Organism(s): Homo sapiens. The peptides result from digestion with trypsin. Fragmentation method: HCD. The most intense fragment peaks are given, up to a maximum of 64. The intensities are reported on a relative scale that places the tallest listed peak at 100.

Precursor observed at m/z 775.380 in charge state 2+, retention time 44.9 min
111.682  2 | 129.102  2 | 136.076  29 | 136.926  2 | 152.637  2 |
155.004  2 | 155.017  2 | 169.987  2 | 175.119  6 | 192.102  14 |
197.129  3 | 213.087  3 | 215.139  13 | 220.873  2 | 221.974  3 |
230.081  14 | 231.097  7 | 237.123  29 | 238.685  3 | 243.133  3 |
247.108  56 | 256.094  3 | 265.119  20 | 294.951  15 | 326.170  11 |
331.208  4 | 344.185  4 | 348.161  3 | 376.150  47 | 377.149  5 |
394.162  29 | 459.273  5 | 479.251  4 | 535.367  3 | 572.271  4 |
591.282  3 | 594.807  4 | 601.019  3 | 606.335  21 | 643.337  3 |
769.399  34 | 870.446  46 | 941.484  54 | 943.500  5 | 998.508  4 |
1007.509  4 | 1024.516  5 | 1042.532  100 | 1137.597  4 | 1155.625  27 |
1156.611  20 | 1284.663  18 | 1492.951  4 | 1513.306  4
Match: YTEITATYFQGVR at M+1 [0.90]
Modifications: none; Calculated monoisotopic mass: 1547.7620 Da; Bond coverage: 10 of 12; Source protein: Glycogen debranching enzyme (AGL, P35573); Residues: 512-524; Protein's organism: Homo sapiens; Neutral mass: 1548.745 Da (M+1 peak); Residues whose order the peaks leave open: Y1-T2, G11-V12
Peak identities:
y1: 175.119
y3: 331.208
y4: 459.273
y5: 606.335
y6: 769.399
y7: 870.446
y8: 941.484
y9: 1042.532
y10: 1155.625
y11: 1284.663
b2: 265.119
b3: 394.162
y9-H2O: 1024.516
y10-H2O: 1137.597
b2-H2O: 247.108
b3-H2O: 376.150
a2: 237.123
internal IT-H2O: 197.129
internal TE-H2O: 213.087
internal IT: 215.139
internal TE: 231.097
internal EI: 243.133
internal TEI-H2O: 326.170
internal TEI: 344.185
imm. Y: 136.076